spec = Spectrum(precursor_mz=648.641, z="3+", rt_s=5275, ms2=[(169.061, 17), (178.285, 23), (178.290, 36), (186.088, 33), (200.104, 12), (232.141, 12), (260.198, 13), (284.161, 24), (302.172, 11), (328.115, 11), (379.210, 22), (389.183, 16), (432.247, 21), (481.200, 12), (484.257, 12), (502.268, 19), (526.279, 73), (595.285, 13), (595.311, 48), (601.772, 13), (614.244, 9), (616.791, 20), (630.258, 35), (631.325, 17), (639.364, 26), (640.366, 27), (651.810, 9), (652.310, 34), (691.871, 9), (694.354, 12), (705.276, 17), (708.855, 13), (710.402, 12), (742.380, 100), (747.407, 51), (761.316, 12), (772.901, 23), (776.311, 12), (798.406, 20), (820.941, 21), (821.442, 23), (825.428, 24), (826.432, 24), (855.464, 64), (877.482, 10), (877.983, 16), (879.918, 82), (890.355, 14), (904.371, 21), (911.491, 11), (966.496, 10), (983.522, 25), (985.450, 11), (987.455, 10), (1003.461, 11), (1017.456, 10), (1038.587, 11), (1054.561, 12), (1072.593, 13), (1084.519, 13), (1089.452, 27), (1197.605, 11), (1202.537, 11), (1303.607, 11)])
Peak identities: 260.198 = y2; 432.247 = y4; 595.311 = y5; 742.380 = y6; 855.464 = y7; 983.522 = y8; 1054.561 = y9; 879.918 = y15²⁺; 186.088 = b2; 614.244 = b6; 761.316 = b7; 890.355 = b8; 1089.452 = b10; 1202.537 = b11; 966.496 = y8-NH3; 169.061 = b2-NH3; 328.115 = internal PDD; 705.276 = internal PDDTFE
Peptide call: ANPDDTFEAQLFYGDLK
Posterior probability: 0.99
PTMs: none
Chemical formula: C88H126N20O30
Matched intensity: 38%
Cleavages seen: 10 of 16
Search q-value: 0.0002
Taxon: Escherichia coli
Likely also present: EGELKTTDELDAIFFGR (3+, m/z 647.66): 232.141 = y2; 379.210 = y3; 526.279 = y4; 639.364 = y5; 710.402 = y6; 825.428 = y7; 1003.461 = b9

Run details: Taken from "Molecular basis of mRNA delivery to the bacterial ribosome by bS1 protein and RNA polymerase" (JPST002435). Source species: Escherichia coli. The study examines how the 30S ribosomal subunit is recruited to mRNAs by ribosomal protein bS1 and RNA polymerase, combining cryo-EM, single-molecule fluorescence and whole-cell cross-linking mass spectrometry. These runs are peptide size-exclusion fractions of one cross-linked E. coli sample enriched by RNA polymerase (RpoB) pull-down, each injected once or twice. The sample: fraction: peptide SEC fraction 9. Protein digestion was performed with trypsin. Instrument = Orbitrap Fusion Lumos; fragmentation = HCD.